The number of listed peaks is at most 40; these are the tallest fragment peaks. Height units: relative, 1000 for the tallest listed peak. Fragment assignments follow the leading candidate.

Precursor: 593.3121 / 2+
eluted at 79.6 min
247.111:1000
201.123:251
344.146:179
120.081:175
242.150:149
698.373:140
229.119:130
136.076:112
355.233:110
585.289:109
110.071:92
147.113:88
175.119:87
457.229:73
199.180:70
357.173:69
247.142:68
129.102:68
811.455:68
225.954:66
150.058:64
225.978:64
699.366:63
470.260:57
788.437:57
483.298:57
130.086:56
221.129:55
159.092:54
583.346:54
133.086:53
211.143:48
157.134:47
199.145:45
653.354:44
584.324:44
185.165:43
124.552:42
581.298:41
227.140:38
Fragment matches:
y1 +M: 150.058
y2 +P: 247.111
b2 +DL: 229.119
b3 +D: 344.146
b4 +L: 457.229
b5 +Q: 585.289
b6 +L: 698.373
b7 +L: 811.455
a2: 201.123
internal LQ: 242.150
internal LQL: 355.233
internal LDLQ: 470.260
Ranked matches:
1. DLDLQLLQPM (99%)
Modified residues: none; Formula: C52H88N12O17S; Monoisotopic mass: 1184.6111 Da; Backbone bonds with an ion: 8 of 9; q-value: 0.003; Measured neutral mass: 1184.610 Da; Stretches of unproven order: D1-L2

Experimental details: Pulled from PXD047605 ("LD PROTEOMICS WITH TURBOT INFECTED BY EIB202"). The sample was prepared from Scophthalmus maximus. Recorded for this sample: material: liver lipid droplets; time: 48 hours post-injection; treatment: PBS injection (control). Proteins were proteolysed with trypsin. Fragmentation was carried out by HCD, with Q Exactive HF as the instrument.